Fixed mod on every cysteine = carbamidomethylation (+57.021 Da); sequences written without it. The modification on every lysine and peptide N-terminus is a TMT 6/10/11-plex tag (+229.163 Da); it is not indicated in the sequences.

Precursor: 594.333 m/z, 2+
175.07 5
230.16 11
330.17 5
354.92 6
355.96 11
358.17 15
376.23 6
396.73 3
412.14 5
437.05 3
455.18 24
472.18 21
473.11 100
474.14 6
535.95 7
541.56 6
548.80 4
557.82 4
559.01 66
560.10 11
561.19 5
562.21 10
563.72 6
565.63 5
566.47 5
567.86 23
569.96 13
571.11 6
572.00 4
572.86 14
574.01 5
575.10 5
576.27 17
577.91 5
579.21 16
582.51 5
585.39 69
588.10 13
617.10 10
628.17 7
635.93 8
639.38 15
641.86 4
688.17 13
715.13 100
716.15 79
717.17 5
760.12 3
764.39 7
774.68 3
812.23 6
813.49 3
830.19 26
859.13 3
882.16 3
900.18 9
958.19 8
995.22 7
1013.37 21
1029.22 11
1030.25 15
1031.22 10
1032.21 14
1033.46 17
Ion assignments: {"y1+ +R": 175.07, "y4+ +PSL": 472.18, "y6+ +GV": 628.17, "y7+ +S": 715.13, "y8+ +D": 830.19, "b2+ +QD": 473.11, "b4+ +SG": 617.10, "b7+ +VPS": 900.18, "b8+ +L": 1013.37, "y8-H2O+": 812.23, "b7-H2O+": 882.16, "a1+": 330.17, "b1+ or y7++": 358.17, "b2-H2O+ or y4-NH3+": 455.18, "p-H2O++": 585.39, "b2+ isotope": 474.14}
Ranking:
1. QDSGVPSLR, almost certain, 99%
Theoretical neutral mass: 1186.6509 Da
Explained intensity: 45%
Cleavages seen: 7 of 8
Species: Mus musculus
Precursor neutral mass: 1186.651 Da

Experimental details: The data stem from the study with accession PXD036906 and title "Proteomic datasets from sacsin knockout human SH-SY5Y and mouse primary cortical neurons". Sample from Mus musculus. Proteolysis was carried out with trypsin. MS/MS fragmentation: CID. Fragment m/z values are accurate only to about 0.5.